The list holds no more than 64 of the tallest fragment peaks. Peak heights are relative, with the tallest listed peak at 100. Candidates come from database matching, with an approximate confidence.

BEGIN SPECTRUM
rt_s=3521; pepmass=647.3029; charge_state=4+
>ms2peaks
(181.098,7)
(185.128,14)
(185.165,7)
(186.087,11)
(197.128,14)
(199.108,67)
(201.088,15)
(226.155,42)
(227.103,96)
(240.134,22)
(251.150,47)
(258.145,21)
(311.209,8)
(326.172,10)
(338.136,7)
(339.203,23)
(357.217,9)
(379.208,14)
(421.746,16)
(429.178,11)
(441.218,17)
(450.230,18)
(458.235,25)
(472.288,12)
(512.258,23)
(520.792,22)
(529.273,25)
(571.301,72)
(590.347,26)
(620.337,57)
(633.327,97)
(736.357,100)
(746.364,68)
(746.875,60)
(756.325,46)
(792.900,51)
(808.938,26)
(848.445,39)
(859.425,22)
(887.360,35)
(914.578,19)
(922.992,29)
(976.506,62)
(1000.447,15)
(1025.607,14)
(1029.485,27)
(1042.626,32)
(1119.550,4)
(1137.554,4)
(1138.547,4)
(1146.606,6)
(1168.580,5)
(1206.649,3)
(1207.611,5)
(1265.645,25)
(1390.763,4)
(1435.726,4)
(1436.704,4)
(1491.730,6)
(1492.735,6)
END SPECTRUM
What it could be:
- ESLREADLDHYSAVIMDEAHER, 0.90
Mods: none | Formula: C108H168N32O40S | Precursor mass error: +0.3 ppm | Explained intensity: 10% | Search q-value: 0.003 | Precursor neutral mass: 2585.182 Da | Stretches of unproven order: E1-D9, H10-V14, D17-E18, H20-R22
Identified fragments: 756.325 y6 | 887.360 y7 | 1029.485 b9 | 512.258 y4 | 441.218 y3 | 1000.447 y8

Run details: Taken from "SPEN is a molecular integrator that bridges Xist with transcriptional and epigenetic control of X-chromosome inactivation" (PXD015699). Taxonomy: Mus musculus. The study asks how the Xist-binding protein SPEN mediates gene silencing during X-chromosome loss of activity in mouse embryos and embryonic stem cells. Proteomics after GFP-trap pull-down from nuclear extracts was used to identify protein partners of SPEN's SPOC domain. Experimental condition: material: nuclear extract; extract: GFP-trap immunoprecipitate. Cleavage enzyme: trypsin. Spectra were acquired by HCD fragmentation; the instrument was Q Exactive HF-X.